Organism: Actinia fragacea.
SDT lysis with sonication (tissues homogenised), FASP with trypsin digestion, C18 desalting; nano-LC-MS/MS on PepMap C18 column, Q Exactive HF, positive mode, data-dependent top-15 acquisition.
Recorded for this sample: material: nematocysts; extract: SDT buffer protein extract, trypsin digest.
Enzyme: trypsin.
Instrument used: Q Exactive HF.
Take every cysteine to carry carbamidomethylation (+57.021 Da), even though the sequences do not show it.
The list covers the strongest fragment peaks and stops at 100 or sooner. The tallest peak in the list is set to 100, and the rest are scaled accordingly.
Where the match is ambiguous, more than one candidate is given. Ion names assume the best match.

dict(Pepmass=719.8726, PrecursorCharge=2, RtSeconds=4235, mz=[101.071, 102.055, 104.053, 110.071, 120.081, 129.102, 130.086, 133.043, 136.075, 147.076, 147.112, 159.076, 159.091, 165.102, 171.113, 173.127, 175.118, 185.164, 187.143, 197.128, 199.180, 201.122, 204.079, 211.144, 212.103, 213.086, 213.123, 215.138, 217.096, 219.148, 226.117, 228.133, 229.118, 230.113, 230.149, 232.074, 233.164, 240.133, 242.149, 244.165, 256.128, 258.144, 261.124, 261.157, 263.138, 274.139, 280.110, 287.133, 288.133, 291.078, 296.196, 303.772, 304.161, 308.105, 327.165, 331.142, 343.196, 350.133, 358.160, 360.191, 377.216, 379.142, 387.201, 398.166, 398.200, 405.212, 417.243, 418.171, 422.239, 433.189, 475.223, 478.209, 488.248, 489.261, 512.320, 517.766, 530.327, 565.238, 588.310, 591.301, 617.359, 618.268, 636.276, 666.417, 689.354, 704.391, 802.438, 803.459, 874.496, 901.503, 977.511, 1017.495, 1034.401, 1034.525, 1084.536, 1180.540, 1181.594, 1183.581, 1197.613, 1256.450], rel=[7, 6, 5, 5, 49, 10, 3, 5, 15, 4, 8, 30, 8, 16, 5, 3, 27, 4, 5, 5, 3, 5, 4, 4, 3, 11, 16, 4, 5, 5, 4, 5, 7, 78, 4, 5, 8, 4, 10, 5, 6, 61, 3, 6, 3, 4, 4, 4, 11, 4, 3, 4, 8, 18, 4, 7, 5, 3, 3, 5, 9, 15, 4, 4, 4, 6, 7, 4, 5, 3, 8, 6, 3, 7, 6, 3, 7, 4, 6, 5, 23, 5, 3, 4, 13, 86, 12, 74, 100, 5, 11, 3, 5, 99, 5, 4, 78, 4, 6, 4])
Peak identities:
175.118,y1 +R
304.161,y2 +E
417.243,y3 +I
530.327,y4 +L
617.359,y5 +S
704.391,y6 +S
803.459,y7 +V
874.496,y8 +A
1034.525,y9 +C
517.766,y9^2
1181.594,y10 +F
591.301,y10^2
159.076,b2 +TG
258.144,b3 +V
405.212,b4 +F
565.238,b5 +C
636.276,b6 +A
287.133,y2-NH3
512.320,y4-H2O
1017.495,y9-NH3
240.133,b3-H2O
387.201,b4-H2O
618.268,b6-H2O
230.149,a3
377.216,a4
171.113,internal-AV
173.127,internal-SL-CO
201.122,internal-SL
204.079,internal-CA-CO
232.074,internal-CA
256.128,internal-VSS-H2O
274.139,internal-VSS
280.110,internal-FC-CO
308.105,internal-FC
331.142,internal-CAV
379.142,internal-FCA
418.171,internal-CAVS
478.209,internal-VFCA
102.055,imm(E)
120.081,imm(F)
133.043,imm(C(cam))
Proposed peptides:
1. TGVFCAVSSLIER | 0.99
Modifications: only the fixed ones
Explained intensity: 65%
Bonds covered: 11 of 12
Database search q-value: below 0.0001
Measured neutral mass: 1437.731 Da
Order taken from the database: T1-G2